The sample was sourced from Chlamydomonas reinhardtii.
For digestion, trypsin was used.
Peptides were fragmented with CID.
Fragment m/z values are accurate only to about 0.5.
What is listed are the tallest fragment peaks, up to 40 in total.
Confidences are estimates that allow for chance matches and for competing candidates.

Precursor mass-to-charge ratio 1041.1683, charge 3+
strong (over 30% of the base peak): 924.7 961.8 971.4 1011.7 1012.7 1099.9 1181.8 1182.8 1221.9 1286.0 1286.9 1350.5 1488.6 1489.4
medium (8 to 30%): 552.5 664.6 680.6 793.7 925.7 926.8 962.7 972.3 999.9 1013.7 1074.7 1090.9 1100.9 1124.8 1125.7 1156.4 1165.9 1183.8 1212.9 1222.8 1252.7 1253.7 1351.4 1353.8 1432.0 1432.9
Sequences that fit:
  KVVGC[Carbamidomethyl]SC[Carbamidomethyl]AVITDYGEETAGLSMLQEYLK | 0.99
Elemental formula: C134H217N33O46S3 | Monoisotopic mass: 3120.4818 Da | Matched intensity: 71% | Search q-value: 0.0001 | Protein match: 40S ribosomal protein S12 (CHLRE_04g214503v5, A8J9T0) | Location: 111-138 | Protein's organism: Chlamydomonas reinhardtii | Precursor neutral mass: 3120.483 Da | Order not shown by the fragments: K1-I10, T11-E16
Assigned peaks: y(4)+ = 552.5, y(5)+ = 680.6, y(6)+ = 793.7, y(7)+ = 924.7, y(7)+ 13C = 925.7, b(18)++ = 971.4, b(19)++ = 999.9, y(8)+ = 1011.7, y(8)+ 13C = 1012.7, b(10)+ = 1074.7, b(21)-H2O++ = 1090.9, b(21)++ = 1099.9, y(9)+ = 1124.8, y(9)+ 13C = 1125.7, y(10)+ = 1181.8, y(10)+ 13C = 1182.8, b(23)-H2O++ = 1212.9, b(23)++ = 1221.9, y(11)+ = 1252.7, y(11)+ 13C = 1253.7, b(24)++ = 1286.0, b(25)++ = 1350.5, y(12)+ = 1353.8, b(26)++ = 1432.0, b(27)++ = 1488.6